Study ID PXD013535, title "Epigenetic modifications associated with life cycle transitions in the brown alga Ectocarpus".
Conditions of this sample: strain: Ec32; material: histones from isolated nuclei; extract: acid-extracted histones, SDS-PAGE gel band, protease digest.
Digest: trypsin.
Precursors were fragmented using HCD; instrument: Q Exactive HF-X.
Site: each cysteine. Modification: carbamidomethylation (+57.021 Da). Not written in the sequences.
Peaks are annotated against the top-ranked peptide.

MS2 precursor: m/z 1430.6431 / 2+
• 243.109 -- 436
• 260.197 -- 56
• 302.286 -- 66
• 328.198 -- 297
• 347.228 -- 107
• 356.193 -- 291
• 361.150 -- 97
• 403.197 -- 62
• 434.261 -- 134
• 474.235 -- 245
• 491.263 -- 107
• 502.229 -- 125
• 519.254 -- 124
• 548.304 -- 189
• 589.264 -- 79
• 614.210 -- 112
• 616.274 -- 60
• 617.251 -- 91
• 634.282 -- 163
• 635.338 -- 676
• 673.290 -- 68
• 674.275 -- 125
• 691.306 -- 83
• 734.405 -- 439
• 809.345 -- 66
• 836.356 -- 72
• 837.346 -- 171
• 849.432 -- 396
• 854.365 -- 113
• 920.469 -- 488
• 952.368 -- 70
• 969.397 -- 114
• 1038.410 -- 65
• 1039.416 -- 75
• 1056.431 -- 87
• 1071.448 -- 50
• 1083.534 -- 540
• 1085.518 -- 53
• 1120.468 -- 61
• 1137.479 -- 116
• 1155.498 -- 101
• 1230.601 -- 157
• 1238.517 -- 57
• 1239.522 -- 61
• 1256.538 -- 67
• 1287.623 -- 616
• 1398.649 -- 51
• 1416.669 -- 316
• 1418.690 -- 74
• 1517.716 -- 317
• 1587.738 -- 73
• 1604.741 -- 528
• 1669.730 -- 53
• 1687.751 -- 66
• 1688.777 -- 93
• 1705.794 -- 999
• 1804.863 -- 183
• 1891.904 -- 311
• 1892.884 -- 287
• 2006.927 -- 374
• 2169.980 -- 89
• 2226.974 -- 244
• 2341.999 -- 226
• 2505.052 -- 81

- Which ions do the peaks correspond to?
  {"260.197": "y2", "347.228": "y3", "434.261": "y4", "548.304": "y5", "635.338": "y6", "734.405": "y7", "849.432": "y8", "920.469": "y9", "1083.534": "y10", "1230.601": "y11", "1287.623": "y12", "1416.669": "y13", "1517.716": "y14", "1604.741": "y15", "1705.794": "y16", "1804.863": "y17", "1891.904": "y18", "2006.927": "y19", "2169.980": "y20", "243.109": "b3", "356.193": "b4", "519.254": "b5", "634.282": "b6", "691.306": "b7", "854.365": "b8", "969.397": "b9", "1056.431": "b10", "1155.498": "b11", "1256.538": "b12", "1398.649": "y13-H2O", "1688.777": "y16-NH3", "502.229": "b5-NH3", "616.274": "b6-H2O", "617.251": "b6-NH3", "673.290": "b7-H2O", "674.275": "b7-NH3", "836.356": "b8-H2O", "837.346": "b8-NH3", "952.368": "b9-NH3", "1038.410": "b10-H2O", "1137.479": "b11-H2O", "1239.522": "b12-NH3", "328.198": "a4", "491.263": "a5", "1039.416": "b10-H2O 13C"}

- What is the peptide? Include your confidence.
  AGNLYDGYDSVTSTEGFYADVSNSSLK
Confidence in the match: 99%

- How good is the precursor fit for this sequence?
  m/z (calc) = 1430.6434; error = -0.2 ppm.

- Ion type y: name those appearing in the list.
  y2, y3, y4, y5, y6, y7, y8, y9, y10, y11, y12, y13, y14, y15, y16, y17, y18, y19 and y20.